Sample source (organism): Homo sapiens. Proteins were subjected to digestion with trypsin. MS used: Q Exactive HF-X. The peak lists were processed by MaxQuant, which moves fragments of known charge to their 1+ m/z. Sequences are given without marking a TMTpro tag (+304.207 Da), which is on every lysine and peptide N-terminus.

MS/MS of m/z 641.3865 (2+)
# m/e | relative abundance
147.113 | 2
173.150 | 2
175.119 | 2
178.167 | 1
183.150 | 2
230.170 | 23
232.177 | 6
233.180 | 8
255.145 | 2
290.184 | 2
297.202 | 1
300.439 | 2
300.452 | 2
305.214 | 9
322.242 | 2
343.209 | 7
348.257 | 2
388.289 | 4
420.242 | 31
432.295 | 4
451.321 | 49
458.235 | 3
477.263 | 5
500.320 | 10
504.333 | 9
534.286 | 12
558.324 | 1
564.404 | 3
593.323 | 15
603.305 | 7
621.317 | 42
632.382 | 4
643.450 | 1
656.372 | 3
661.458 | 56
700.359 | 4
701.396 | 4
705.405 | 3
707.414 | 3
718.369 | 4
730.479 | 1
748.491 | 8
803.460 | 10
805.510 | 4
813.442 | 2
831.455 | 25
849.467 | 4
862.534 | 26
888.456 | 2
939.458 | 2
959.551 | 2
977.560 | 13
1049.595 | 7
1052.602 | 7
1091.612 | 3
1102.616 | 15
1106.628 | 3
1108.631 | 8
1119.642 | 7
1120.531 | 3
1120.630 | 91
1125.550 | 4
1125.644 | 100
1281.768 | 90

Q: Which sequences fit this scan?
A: DGGSPIK
Estimated confidence: 0.99

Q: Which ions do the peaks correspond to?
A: 451.321 y1, 564.404 y2, 661.458 y3, 748.491 y4, 805.510 y5, 862.534 y6, 420.242 b1, 477.263 b2, 534.286 b3, 621.317 b4, 718.369 b5, 831.455 b6, 643.450 y3-18, 730.479 y4-18, 603.305 b4-18, 700.359 b5-18, 813.442 b6-18, 593.323 a4, 803.460 a6, 632.382 precursor-18^2, 1281.768 precursor, 305.214 cleaved tag

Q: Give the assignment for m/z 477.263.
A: Identity of m/z 477.263: b2 - the first 2 residues (DG), charge 1+.